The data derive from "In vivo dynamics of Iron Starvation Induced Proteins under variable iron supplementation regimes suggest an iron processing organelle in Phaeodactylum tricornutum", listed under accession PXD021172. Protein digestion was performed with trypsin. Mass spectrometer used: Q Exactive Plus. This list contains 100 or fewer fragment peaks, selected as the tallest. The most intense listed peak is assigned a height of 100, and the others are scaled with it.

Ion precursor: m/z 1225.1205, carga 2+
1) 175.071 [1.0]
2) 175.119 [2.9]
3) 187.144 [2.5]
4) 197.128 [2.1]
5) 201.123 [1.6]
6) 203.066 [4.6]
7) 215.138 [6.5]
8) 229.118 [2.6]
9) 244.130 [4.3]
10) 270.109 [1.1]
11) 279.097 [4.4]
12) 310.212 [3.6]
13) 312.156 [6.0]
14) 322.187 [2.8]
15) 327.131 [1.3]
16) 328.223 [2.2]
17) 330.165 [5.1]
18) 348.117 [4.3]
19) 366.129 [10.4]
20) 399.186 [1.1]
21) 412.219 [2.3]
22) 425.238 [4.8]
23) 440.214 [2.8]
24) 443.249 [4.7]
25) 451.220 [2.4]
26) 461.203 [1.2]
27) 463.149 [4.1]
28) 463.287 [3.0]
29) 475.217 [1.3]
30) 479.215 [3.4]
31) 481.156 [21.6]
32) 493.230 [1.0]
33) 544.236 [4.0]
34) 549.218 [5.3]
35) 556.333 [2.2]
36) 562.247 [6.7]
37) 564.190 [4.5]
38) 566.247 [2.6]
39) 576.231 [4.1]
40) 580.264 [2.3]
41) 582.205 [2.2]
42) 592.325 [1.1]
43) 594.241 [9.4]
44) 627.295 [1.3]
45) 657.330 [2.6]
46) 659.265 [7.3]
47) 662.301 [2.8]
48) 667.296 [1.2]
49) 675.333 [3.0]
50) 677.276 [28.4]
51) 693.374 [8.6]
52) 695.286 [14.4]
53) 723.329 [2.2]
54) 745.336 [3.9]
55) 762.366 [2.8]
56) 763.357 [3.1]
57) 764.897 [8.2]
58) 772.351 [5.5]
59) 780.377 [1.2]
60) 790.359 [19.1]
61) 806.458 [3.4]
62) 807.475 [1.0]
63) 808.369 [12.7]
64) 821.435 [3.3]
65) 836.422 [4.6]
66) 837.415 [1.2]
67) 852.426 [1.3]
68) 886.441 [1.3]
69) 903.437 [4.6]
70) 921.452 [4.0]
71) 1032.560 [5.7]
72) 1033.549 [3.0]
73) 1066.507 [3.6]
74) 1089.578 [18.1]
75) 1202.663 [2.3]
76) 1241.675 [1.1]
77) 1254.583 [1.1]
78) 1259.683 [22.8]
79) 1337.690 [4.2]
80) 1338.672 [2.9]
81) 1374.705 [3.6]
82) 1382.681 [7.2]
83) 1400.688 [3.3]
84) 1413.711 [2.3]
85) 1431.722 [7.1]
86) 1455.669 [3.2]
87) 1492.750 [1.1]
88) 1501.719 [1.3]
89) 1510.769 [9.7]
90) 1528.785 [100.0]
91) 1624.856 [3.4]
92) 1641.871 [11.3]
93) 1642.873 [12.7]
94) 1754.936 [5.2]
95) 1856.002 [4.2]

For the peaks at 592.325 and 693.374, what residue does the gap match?
The gap comes to 101.049. The residue that fits is threonine (T), residue mass 101.048.

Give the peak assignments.
463.287 [y4] | 592.325 [y5 +E] | 693.374 [y6 +T] | 806.458 [y7 +I] | 1032.560 [y9 +PE] | 1089.578 [y10 +G] | 1202.663 [y11 +I] | 1259.683 [y12 +G] | 1374.705 [y13 +D] | 1431.722 [y14 +G] | 1528.785 [y15 +P] | 764.897 [y15^2+] | 1641.871 [y16 +L] | 821.435 [y16^2+] | 1754.936 [y17 +L] | 1856.002 [y18 +T] | 203.066 [b2 +DS] | 366.129 [b3 +Y] | 481.156 [b4 +D] | 594.241 [b5 +I] | 695.286 [b6 +T] | 808.369 [b7 +L] | 921.452 [b8 +L] | 1241.675 [y12-H2O] | 1413.711 [y14-H2O] | 1510.769 [y15-H2O] | 1624.856 [y16-NH3] | 1033.549 [y20-H2O^2+] | 348.117 [b3-H2O] | 463.149 [b4-H2O] | 576.231 [b5-H2O] | 677.276 [b6-H2O] | 790.359 [b7-H2O] | 903.437 [b8-H2O] | 175.071 [a2] | 566.247 [a5] | 667.296 [a6] | 780.377 [a7] | 187.144 [internal IT-CO] | 197.128 [internal IT-H2O] | 201.123 [internal DI-CO] | 215.138 [internal IT] | 229.118 [internal DI] | 270.109 [internal PGD] | 279.097 [internal YD] | 310.212 [internal ITL-H2O] | 312.156 [internal DIT-H2O] | 327.131 [internal PGDG] | 328.223 [internal ITL] | 330.165 [internal DIT] | 440.214 [internal PGDGI] | 443.249 [internal DITL] | 479.215 [internal SYDI] | 493.230 [internal YDIT] | 1642.873 [y16 13C]

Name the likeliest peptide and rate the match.
DSYDITLLPGDGIGPEITESTKK
Assignment confidence: very strong, 99%

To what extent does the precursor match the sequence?
The m/z should be 1225.1209 in theory, so the error is -0.3 ppm.

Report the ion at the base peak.
m/z 1528.785 is y15: the last 15 residues (PGDGIGPEITESTKK), charge 1+.

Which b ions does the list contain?
b2, b3, b4, b5, b6, b7 and b8.

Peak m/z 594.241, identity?
m/z 594.241 = b5; the first 5 residues (DSYDI), charge 1+.